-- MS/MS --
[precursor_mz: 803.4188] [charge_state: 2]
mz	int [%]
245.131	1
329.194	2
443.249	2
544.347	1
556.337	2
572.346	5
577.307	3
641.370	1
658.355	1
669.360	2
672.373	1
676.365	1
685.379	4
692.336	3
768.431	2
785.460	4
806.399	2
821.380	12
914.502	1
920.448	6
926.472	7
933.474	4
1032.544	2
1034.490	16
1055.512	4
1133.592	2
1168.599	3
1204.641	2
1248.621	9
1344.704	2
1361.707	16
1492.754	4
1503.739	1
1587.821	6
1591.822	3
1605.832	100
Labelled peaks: 329.194 -> y3, 577.307 -> y5, 692.336 -> y6, 821.380 -> y7, 920.448 -> y8, 1034.490 -> y9, 1248.621 -> y10, 1361.707 -> y11, 1492.754 -> y12, 245.131 -> b2, 572.346 -> b4, 785.460 -> b6, 914.502 -> b7, 669.360 -> b5-NH3, 768.431 -> b6-NH3, 1605.832 -> parent
First choice: IMLK[hydroxyisobutyryl]NVEDFTGPR
Assignment confidence: fairly confident, 90%
Lower-ranked matches: -
Mass error: -0.1 ppm; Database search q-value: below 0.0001; Organism: Mus musculus

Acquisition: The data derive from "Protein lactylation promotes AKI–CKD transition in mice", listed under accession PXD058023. Sample from Mus musculus. The sample: material: kidney. Protease used: trypsin. Analysis was carried out on timsTOF Pro. Note that fragments of known charge are reported as if singly charged.